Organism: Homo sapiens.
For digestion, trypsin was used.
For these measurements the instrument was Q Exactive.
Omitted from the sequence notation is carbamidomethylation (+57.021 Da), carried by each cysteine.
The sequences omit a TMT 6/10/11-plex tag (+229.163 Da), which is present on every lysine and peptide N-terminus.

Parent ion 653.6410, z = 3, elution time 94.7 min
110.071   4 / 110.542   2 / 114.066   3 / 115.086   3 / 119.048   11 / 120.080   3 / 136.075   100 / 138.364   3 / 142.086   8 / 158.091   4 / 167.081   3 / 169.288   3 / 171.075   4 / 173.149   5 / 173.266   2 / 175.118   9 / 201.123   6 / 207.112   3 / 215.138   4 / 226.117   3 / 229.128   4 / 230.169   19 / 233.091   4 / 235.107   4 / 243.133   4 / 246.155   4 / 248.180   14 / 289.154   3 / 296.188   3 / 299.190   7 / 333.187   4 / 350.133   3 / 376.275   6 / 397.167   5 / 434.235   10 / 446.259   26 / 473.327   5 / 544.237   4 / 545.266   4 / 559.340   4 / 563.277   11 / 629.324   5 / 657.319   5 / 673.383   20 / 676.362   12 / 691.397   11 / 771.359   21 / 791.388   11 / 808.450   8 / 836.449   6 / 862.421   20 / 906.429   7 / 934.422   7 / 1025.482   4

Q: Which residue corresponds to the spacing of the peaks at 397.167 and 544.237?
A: Between the peaks lies a gap of 147.070, matching phenylalanine (F), for which the residue mass is 147.068.

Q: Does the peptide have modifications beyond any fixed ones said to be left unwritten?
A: Yes. On the peptide: phosphorylation on S1.

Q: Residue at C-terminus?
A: The residue is arginine (R).

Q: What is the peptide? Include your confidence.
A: S[Phospho]FLNYYADLETSAR
Confidence in the match: very high, 99%

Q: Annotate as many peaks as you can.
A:
| m/z | ion |
|---|---|
| 136.075 | Imm-Y |
| 446.259 | b2-H3PO4 |
| 771.359 | b4 |
| 862.421 | y8 |
| 673.383 | b4-H3PO4 |
| 230.169 | intact tag |
| 676.362 | y6 |
| 563.277 | y5 |
| 791.388 | y7 |
| 434.235 | y4 |
| 175.118 | y1 |
| 934.422 | b5 |
| 906.429 | a5 |
| 836.449 | b5-H3PO4 |
| 657.319 | b3 |
| 629.324 | a3 |
| 397.167 | b1 |
| 544.237 | b2 |
| 545.266 | y5-H2O |
| 229.128 | y2-NH3 |
| 246.155 | y2 |
| 559.340 | b3-H3PO4 |
| 235.107 | YA internal |
| 243.133 | LE internal |
| 215.138 | LE-CO internal |
| 333.187 | y3 |
| 1025.482 | y9 |
| 158.091 | y1-NH3 |
| 350.133 | YAD internal |
| 207.112 | YA-CO internal |
| 120.080 | Imm-F |

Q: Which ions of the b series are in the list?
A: b1, b2, b3, b4 and b5.

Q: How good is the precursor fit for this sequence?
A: The error is -0.7 ppm relative to the theoretical m/z of 653.6415.